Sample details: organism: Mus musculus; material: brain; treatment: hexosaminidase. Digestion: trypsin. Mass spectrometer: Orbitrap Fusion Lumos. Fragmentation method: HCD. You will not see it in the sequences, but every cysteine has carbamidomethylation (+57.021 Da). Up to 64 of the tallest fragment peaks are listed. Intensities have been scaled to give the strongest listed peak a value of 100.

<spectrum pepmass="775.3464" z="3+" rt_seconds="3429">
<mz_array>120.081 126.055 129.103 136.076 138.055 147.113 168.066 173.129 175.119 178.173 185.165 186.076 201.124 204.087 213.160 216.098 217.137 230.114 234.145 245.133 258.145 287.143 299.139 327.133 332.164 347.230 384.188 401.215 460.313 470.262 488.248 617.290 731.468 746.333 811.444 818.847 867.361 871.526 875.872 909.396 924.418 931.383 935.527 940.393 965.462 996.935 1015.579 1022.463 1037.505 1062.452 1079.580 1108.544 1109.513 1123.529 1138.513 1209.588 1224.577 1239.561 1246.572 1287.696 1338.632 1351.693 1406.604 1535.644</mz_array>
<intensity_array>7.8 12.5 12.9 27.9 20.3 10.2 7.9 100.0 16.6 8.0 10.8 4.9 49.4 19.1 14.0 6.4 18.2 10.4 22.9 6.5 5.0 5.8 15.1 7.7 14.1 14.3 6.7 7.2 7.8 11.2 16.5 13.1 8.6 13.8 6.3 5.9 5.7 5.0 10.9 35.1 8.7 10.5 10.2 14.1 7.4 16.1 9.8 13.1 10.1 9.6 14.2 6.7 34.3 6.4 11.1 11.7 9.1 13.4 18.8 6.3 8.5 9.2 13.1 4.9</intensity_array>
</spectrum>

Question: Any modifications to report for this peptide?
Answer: No, none.

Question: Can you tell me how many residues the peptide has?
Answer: 19 residues in total.

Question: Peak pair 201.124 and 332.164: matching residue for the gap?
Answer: The interval measures 131.040 and matches methionine (M), residue mass 131.040.

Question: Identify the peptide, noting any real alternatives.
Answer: SLMLENTECHSIYEESPER
Conf.: confident, 99%
Alternative assignments: none found

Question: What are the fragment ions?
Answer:
136.08,Imm-Y
173.13,a2
175.12,y1
201.12,b2
216.10,int NT
217.14,int LM-CO
245.13,int LM
332.16,b3
384.19,y3-NH3
401.22,y3
488.25,y4
617.29,y5
746.33,y6
818.85,y13++
867.36,y14-NH3++
875.87,y14++
909.40,y7
931.38,y15-H2O++
940.39,y15++
996.94,y16++
1062.45,y17++
1109.51,y9
1246.57,y10
1406.60,y11
1535.64,y12

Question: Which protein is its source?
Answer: WD repeat-containing protein 47 (WDR47, O94967, Homo sapiens), residues 359 to 377 (other genes whose proteins hold it: 2).

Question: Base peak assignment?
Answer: The ion a2 gives the peak at m/z 173.129; it corresponds to the first 2 residues (SL), charge 1+, minus CO.